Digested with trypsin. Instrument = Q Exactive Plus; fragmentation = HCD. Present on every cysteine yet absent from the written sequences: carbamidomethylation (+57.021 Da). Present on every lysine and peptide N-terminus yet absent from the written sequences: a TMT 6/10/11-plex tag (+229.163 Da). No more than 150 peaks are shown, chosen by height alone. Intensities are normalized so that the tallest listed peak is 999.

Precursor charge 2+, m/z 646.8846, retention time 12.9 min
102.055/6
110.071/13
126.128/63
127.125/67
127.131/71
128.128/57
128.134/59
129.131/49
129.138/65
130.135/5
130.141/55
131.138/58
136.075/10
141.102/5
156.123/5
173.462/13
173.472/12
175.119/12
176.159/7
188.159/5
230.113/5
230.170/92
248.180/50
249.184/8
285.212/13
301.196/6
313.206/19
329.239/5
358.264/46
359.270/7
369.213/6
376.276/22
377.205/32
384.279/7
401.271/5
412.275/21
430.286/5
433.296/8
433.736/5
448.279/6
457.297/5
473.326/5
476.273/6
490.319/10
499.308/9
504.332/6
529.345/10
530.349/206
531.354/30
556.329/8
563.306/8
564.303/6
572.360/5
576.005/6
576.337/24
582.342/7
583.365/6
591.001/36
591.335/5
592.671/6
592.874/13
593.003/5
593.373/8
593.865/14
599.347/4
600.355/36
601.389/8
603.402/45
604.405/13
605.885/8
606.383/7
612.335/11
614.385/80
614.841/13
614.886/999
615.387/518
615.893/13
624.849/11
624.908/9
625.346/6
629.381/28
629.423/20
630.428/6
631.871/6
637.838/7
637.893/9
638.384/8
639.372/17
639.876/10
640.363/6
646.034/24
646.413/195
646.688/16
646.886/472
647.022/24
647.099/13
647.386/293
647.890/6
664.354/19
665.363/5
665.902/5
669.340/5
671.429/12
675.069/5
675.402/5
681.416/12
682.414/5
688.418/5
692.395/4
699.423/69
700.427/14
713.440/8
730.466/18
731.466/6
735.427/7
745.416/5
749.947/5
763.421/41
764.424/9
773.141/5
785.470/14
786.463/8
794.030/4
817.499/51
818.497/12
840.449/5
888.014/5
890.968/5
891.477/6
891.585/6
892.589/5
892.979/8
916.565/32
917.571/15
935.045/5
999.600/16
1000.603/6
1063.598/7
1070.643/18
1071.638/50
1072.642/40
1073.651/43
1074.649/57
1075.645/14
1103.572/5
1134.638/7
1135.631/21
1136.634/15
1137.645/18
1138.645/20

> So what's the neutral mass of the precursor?
1291.755 Da [(m/z − 1.00728) × 2].

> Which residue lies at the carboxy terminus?
K = lysine.

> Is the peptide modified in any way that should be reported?
Yes, the following: oxidation on M1.

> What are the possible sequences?
1. M[Oxidation]VSTVPGK: 99%

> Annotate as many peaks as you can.
- parent-CH4SO++, 614.886
- parent-CH4SO++ isotope, 615.387
- parent++, 646.886
- parent++ isotope, 647.386
- y(3), 530.349
- cleaved tag, 230.170
- reporter, 127.131
- b(5)-CH4SO, 699.423
- reporter, 127.125
- reporter, 129.138
- reporter, 126.128
- reporter, 128.134
- reporter, 131.138
- reporter, 128.128
- reporter, 130.141
- y(6), 817.499
- reporter, 129.131
- y(1)-H2O, 358.264
- b(5), 763.421
- b(4)-CH4SO, 600.355
- b(1), 377.205
- y(7), 916.565
- y(3) isotope, 531.354
- y(1), 376.276
- b(2)-CH4SO, 412.275
- y(4), 629.423
- b(4), 664.354
- y(5), 730.466
- y(7) isotope, 917.571
- b(5)-CH4SO isotope, 700.427
- parent-CH4SO++ 2nd isotope, 615.893
- y(6) isotope, 818.497
- b(3)-CH4SO, 499.308
- b(5) isotope, 764.424
- y(2), 433.296
- b(3), 563.306
- y(5)-NH3, 713.440
- a(5), 735.427
- y(1)-H2O isotope, 359.270
- y(5) isotope, 731.466
- b(2), 476.273
- parent++ 2nd isotope, 647.890
- a(2), 448.279
- y(4) isotope, 630.428
- b(4) isotope, 665.363
- b(5)-H2O, 745.416
- reporter, 130.135